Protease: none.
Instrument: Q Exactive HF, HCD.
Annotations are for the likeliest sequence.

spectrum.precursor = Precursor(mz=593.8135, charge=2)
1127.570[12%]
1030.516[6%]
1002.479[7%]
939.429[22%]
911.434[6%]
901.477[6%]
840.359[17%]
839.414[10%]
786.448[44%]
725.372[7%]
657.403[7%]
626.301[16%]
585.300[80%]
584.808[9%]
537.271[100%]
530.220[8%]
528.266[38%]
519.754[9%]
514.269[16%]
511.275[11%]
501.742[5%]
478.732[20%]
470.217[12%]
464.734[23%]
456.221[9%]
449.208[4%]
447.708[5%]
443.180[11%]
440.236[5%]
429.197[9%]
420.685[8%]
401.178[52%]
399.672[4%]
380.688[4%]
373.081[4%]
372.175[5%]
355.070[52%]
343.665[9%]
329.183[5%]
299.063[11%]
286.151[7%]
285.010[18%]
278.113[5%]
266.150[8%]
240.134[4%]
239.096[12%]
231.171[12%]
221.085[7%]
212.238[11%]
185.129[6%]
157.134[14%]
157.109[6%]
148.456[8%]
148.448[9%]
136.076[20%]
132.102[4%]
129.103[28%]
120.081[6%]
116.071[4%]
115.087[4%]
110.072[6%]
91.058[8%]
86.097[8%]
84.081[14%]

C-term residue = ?
The residue is leucine or isoleucine (L/I).

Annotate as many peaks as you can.
ion	m/z
y1	132.102
y2	231.171
y6	657.403
y7	786.448
y8	901.477
y9	1030.516
b2	286.151
b3	401.178
b4	530.220
b5^2+	343.665
b6^2+	372.175
b7^2+	429.197
b8^2+	478.732
b9^2+	528.266
b7-17	840.359
b7-17^2+	420.685
b8-17	939.429
b8-17^2+	470.217
b9-17^2+	519.754
p-18^2+	584.808
p-17^2+	585.300
immonium L/I	86.097

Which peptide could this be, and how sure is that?
REDERGNVVL
Estimated probability: 99%

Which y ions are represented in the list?
y1, y2, y6, y7, y8 and y9.